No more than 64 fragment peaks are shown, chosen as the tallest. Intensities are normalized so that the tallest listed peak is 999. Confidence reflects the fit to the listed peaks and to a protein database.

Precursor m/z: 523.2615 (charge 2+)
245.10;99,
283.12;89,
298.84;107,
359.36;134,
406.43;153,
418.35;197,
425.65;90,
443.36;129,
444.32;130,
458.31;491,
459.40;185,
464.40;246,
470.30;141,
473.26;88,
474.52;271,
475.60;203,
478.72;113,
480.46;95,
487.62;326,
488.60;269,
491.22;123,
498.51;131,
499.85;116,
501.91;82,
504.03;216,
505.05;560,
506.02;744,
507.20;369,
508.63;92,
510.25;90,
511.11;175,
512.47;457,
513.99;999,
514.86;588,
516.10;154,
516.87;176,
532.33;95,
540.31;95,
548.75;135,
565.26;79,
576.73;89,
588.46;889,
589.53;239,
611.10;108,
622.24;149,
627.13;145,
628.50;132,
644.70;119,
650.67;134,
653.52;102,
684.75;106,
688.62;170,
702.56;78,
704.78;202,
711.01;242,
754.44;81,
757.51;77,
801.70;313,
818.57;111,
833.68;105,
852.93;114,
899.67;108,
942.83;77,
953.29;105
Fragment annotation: 245.10 [b2], 359.36 [b3], 418.35 [y4], 458.31 [b4], 459.40 [b4 iso1], 513.99 [prec-H2O++], 588.46 [y6], 589.53 [y6 iso1], 757.51 [b7], 801.70 [y8]
Matches:
- DENVAVEAAK [99%]
Mods: none
Calculated monoisotopic mass: 1044.5088 Da
Mass error: -0.3 ppm
Matched intensity: 28%
From protein: SOUL heme-binding protein (SELMODRAFT_150839, D8RYM9)
Protein's organism: Selaginella moellendorffii
Precursor neutral mass: 1044.508 Da
Residues the ladder does not order: D1-E2, A5-V6, A8-K10

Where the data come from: organism=Selaginella moellendorffii. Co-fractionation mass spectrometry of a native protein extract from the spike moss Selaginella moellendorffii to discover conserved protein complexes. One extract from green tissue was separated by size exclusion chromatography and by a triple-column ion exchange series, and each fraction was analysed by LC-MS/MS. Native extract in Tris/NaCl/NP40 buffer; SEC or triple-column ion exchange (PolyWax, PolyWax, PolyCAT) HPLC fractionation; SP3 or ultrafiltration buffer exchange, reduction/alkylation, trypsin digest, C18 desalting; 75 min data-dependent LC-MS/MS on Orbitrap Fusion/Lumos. Experimental condition: run type: fraction series; material: green tissue; extract: native protein extract, size exclusion chromatography; fraction: SEC fraction 40. Digestion of the proteins employed trypsin. Recorded on Orbitrap Fusion Lumos. Fragment masses are of low resolution, good to about 0.5 m/z.